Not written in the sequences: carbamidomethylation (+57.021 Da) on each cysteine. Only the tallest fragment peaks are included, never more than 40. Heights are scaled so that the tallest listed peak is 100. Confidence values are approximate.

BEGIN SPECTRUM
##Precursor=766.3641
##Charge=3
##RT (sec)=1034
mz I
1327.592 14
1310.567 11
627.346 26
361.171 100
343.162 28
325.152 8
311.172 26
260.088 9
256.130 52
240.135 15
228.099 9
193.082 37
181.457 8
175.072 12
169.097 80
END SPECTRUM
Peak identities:
y2 +SS	193.082
y4 +PA	361.171
b3 +DGS	260.088
b14	1310.567
y2-H2O	175.072
y4-H2O	343.162
internal PA	169.097
internal PAA	240.135
internal PAS	256.130
internal PAAA	311.172
Likeliest peptide: DGSASSKTESTTSAKPAAASTPASS [uncertain, 60%]
Measured neutral mass: 2296.070 Da

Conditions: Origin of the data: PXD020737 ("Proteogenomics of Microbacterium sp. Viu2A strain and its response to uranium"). Sample origin: Microbacterium sp. Recorded for this sample: strain: Viu2A. Protease: trypsin. The instrument used was Q Exactive HF.